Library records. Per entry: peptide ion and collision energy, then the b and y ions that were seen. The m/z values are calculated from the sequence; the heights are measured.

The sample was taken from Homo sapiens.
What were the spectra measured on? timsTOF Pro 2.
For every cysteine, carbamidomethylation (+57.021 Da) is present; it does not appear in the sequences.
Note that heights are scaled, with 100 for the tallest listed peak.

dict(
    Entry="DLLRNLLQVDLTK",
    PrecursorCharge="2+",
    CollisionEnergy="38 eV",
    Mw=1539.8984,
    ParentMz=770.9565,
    productMz=[361.245,498.303,575.340,838.515,966.573,1065.641,1180.668,1199.711,1293.753,1394.800],
    RelativeIntensity=[70,41,28,93,100,47,75,17,29,24],
    ion=["y3+","b4+","y5+","b7+","b8+","b9+","b10+","y10+","b11+","b12+"]
)

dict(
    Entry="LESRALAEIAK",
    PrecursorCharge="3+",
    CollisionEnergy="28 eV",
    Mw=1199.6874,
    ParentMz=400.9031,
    productMz=[218.150,266.160,331.234,460.277,479.788,486.267,531.314,544.309,557.304,644.398,670.388,715.435,741.425,870.468,983.552],
    RelativeIntensity=[25,33,18,7,38,18,36,100,21,17,18,38,21,45,29],
    ion=["y2+","y5++","y3+","y4+","y9++","b4+","y5+","y10++","b5+","y6+","b6+","y7+","b7+","b8+","b9+"]
)

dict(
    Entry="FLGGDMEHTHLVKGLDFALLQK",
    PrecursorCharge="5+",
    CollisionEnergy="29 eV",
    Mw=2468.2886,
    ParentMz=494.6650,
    productMz=[388.255,494.713,501.340,572.377,719.445,947.556,1004.578,1337.631],
    RelativeIntensity=[86,62,74,100,45,7,58,17],
    ion=["y3+","b9++","y4+","y5+","y6+","y8+","y9+","b12+"]
)

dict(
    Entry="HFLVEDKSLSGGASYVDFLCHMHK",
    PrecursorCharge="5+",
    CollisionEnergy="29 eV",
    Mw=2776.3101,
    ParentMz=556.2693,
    productMz=[284.172,285.135,398.219,413.197,497.287,535.287,544.244,552.271,578.803,593.778,607.314,626.330,635.825,671.344,675.310,712.302,714.859,718.826,741.357,796.391,825.386,869.452,972.454,1087.481,1341.680],
    RelativeIntensity=[57,56,74,55,40,79,91,69,83,53,100,84,49,71,49,64,46,46,44,21,35,6,49,75,21],
    ion=["y2+","b2+","b3+","y6++","b4+","b9++","y8++","y4+","b10++","y9++","b11++","b5+","b12++","b13++","y10++","y5+","b14++","y11++","b6+","b15++","y6+","b7+","y7+","y8+","b13+"]
)

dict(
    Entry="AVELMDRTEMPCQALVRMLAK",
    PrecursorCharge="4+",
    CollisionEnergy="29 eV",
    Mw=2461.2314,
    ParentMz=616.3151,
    productMz=[523.253,595.331,618.376,643.857,717.444,830.528,901.565,1029.624,1045.498,1189.654],
    RelativeIntensity=[78,90,58,100,68,87,42,54,21,57],
    ion=["b9++","y10++","y5+","y11++","y6+","y7+","y8+","y9+","b9+","y10+"]
)

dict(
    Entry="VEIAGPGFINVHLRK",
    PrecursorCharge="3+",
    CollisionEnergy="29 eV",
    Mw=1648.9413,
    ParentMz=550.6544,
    productMz=[229.118,303.214,342.202,383.738,413.239,416.298,470.261,513.814,542.325,553.357,567.314,590.851,619.362,624.335,652.425,654.880,711.422,766.468,775.944,879.552,998.531,1026.621,1083.642,1180.695,1237.716,1308.754],
    RelativeIntensity=[38,21,19,28,37,30,21,45,32,27,21,41,74,19,7,100,93,38,25,19,30,31,19,29,7,15],
    ion=["b2+","y2+","b3+","y6++","b4+","y3+","b5+","y8++","y9++","y4+","b6+","y10++","y11++","b7+","y5+","y12++","y13++","y6+","y14++","y7+","b10+","y8+","y9+","y10+","y11+","y12+"]
)

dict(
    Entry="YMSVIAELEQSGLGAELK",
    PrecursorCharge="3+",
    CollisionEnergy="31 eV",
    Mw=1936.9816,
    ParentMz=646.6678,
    productMz=[382.143,460.277,481.212,516.272,517.298,572.814,594.296,630.382,637.335,665.333,687.404,729.396,774.436,794.375,902.494,907.459,1031.537,1036.502,1144.621],
    RelativeIntensity=[56,84,51,100,40,63,99,61,75,65,96,81,75,32,53,85,77,44,76],
    ion=["b3+","y4+","b4+","y10++","y5+","y11++","b5+","y6+","y12++","b6+","y7+","y14++","y8+","b7+","y9+","b8+","y10+","b9+","y11+"]
)

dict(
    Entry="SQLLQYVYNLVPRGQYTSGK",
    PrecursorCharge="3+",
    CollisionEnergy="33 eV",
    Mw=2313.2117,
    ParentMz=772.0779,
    productMz=[216.098,329.182,442.266,497.259,546.793,555.277,660.357,733.388,740.357,741.889,791.423,816.449,832.456,872.954,880.478,936.984,993.511,993.526,995.520,1050.068,1092.580,1109.563,1205.664,1319.707],
    RelativeIntensity=[37,77,41,38,29,21,42,31,3,93,35,16,17,67,22,49,56,100,35,9,3,18,14,24],
    ion=["b2+","b3+","b4+","y9++","y10++","y5+","y12++","b6+","y7+","y13++","y14++","b14++","b7+","y15++","b15++","y16++","y9+","y17++","b8+","y18++","y10+","b9+","y11+","y12+"]
)

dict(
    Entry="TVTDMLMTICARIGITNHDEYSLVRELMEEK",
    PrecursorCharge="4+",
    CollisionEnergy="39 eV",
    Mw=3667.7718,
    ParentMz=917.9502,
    productMz=[201.123,417.198,548.238,661.323,889.425,893.411,1138.565],
    RelativeIntensity=[57,24,54,100,94,72,12],
    ion=["b2+","b4+","b5+","b6+","y14++","b8+","y19++"]
)